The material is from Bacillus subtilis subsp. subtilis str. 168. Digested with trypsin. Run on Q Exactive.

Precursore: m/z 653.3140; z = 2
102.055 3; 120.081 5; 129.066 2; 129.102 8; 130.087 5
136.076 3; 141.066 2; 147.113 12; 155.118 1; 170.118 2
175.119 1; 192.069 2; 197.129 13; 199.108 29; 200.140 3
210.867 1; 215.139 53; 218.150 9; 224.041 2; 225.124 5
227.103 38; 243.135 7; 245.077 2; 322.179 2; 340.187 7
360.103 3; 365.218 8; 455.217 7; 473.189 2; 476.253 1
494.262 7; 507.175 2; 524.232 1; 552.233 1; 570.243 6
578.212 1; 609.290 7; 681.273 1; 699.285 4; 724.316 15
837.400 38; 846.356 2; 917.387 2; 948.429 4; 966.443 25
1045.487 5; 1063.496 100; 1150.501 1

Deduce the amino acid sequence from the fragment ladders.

The precursor at m/z 653.3140, charge 2+, has a neutral mass of 1304.613 Da.

The y series goes from the C-terminus, and its starting value is water plus a proton (19.018):
y1 147.113: +128.095 = K
y2 218.150: +71.037 = A
y3 365.218: +147.068 = F
y4 494.262: +129.044 = E
y5 609.290: +115.028 = D
y6 724.316: +115.026 = D
y7 837.400: +113.084 = L/I
y8 966.443: +129.043 = E
y9 1063.496: +97.053 = P
Final y -> MH+: 242.12 = a gap that may be E + L/I, or K + N (this step gives no order)

Reading from the N-terminal end, the b series starts at a proton (1.007):
b2 243.135: +242.128 = a gap that may be E + L/I, or K + N (this step gives no order)
b3 340.187: +97.052 = P

Combined: <242.128>PELDDEFAK. These steps give only the mass of each gap. Leu and Ile weigh the same, so both are written L.

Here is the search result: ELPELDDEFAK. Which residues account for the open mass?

242.128: EL, 242.127 by calculation
Peptide mass: 1304.614 Da (calculated).

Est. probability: 99%
Matched peaks: {"102.06": "a1", "120.08": "imm(F)", "129.10": "y1-H2O", "130.09": "y1-NH3", "147.11": "y1", "199.11": "internal PE-CO", "200.14": "y2-H2O", "215.14": "a2", "218.15": "y2", "225.12": "b2-H2O", "227.10": "internal PE", "243.14": "b2", "245.08": "internal DE", "322.18": "b3-H2O", "340.19": "b3", "360.10": "internal DDE", "365.22": "y3", "455.22": "internal PELD", "473.19": "internal ELDD", "476.25": "y4-H2O", "494.26": "y4", "507.18": "internal DDEF", "570.24": "internal PELDD", "609.29": "y5", "699.29": "internal PELDDE", "724.32": "y6", "837.40": "y7", "948.43": "y8-H2O", "966.44": "y8", "1045.49": "y9-H2O", "1063.50": "y9"}